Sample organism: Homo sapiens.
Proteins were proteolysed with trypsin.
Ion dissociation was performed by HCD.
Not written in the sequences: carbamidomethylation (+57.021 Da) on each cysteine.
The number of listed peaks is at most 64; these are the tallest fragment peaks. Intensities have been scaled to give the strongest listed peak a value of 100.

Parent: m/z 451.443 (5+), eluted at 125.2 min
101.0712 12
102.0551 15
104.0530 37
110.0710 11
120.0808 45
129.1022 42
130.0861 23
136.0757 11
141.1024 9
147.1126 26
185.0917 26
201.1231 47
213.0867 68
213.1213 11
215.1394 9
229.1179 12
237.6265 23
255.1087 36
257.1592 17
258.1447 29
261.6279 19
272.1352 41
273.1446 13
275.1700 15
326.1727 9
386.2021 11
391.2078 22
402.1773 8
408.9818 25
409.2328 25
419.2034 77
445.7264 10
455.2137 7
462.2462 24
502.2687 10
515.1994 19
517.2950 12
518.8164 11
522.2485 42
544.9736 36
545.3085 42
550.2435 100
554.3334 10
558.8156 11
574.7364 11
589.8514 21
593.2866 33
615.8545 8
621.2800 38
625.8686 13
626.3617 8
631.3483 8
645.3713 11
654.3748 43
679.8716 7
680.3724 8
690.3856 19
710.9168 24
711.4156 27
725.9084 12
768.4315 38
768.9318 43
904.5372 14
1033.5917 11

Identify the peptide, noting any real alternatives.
{"DRFMAPDIEAAHRLLLEQK": "secure, 99%"}

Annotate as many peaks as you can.
101.0712 is imm(Q) | 102.0551 is imm(E) | 104.0530 is imm(M) | 110.0710 is imm(H) | 120.0808 is imm(F) | 129.1022 is y1-H2O+ | 130.0861 is y1-NH3+ | 147.1126 is y1+ | 185.0917 is internal PD-CO | 201.1231 is internal DI-CO | 213.0867 is internal PD | 229.1179 is internal DI | 255.1087 is b2-NH3+ | 257.1592 is y2-H2O+ | 258.1447 is y2-NH3+ | 272.1352 is b2+ | 275.1700 is y2+ | 326.1727 is internal PDI | 386.2021 is y3-H2O+ | 391.2078 is a3+ | 402.1773 is b3-NH3+ | 419.2034 is b3+ | 455.2137 is internal PDIE | 517.2950 is y4+ | 518.8164 is y8++ | 522.2485 is a4+ | 544.9736 is y14+++ | 545.3085 is y14+++ iso1 | 550.2435 is b4+ | 554.3334 is y9++ | 589.8514 is y10++ | 593.2866 is a5+ | 621.2800 is b5+ | 645.3713 is y11-H2O++ | 654.3748 is y11++ | 710.9168 is y12++ | 711.4156 is y12++ iso1 | 768.4315 is y13++ | 768.9318 is y13++ iso1

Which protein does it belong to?
Histidine ammonia-lyase (HAL, P42357), residues 593 to 611.

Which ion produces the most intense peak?
m/z 550.2435 is labelled b4+, which refers to the first 4 residues (DRFM), charge 1+.

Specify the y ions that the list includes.
y1, y2, y4, y8, y9, y10, y11, y12, y13 and y14.

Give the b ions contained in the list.
b2, b3, b4 and b5.